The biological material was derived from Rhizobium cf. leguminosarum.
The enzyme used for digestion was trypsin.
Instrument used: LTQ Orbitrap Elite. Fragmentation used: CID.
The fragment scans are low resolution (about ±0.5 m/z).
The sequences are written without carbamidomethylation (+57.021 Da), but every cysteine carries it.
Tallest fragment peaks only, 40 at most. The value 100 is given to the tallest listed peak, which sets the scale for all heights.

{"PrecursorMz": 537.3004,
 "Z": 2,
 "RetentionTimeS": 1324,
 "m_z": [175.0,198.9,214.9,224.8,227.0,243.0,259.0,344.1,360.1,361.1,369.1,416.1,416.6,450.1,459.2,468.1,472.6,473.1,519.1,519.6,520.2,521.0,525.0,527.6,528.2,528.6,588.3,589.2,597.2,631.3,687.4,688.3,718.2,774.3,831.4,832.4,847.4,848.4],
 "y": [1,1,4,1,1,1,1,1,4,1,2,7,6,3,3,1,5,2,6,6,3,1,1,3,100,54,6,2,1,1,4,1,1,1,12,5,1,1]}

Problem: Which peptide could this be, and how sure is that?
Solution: EIGSVEVGKR
Confidence: 0.99
Could also be: none close

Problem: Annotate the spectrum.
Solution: 214.9 -> a2, 360.1 -> y3, 361.1 -> y3 isotope, 416.1 -> y8^2, 459.2 -> y4, 472.6 -> y9^2, 528.2 -> p-18^2, 588.3 -> y5, 589.2 -> y5 isotope, 687.4 -> y6, 688.3 -> y6 isotope, 831.4 -> y8, 832.4 -> y8 isotope